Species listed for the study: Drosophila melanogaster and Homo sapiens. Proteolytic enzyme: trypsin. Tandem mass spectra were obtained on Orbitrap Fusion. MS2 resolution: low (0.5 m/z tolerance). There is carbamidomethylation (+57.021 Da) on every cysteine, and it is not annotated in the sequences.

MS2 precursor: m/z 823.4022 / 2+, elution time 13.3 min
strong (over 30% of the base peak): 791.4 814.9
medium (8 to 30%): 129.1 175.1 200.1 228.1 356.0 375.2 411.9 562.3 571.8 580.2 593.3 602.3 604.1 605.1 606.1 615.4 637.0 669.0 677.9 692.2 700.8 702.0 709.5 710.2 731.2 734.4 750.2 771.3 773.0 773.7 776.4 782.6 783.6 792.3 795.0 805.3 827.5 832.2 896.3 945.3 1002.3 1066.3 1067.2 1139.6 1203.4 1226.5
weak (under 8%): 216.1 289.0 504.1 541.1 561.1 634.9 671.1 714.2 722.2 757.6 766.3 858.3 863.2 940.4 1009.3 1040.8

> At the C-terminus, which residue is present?
Arginine, R.

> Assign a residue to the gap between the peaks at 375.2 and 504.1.
The observed gap, 128.9, agrees with the residue mass of glutamate (E), 129.0.

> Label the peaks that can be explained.
- 175.1: y1 +R
- 375.2: y3 +SL
- 504.1: y4 +E
- 561.1: y5 +G
- 795.0: y7 +SM[+15.9949]
- 896.3: y8 +T
- 1009.3: y9 +L
- 1066.3: y10 +G
- 1203.4: y11 +H
- 602.3: y11++
- 766.3: y14++ +LQS
- 228.1: b2 +NL
- 356.0: b3 +Q
- 580.2: b5 +SH
- 637.0: b6 +G
- 750.2: b7 +L
- 200.1: a2
- 722.2: a7
- 1067.2: y10 isotope

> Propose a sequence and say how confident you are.
NLQSHGLTSM[+15.9949]GESLR
Est. probability: 99%

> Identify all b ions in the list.
b2, b3, b5, b6 and b7.

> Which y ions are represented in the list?
y1, y3, y4, y5, y7, y8, y9, y10, y11 and y14.

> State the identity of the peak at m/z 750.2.
That's b7 at m/z 750.2, in other words the first 7 residues (NLQSHGL), charge 1+.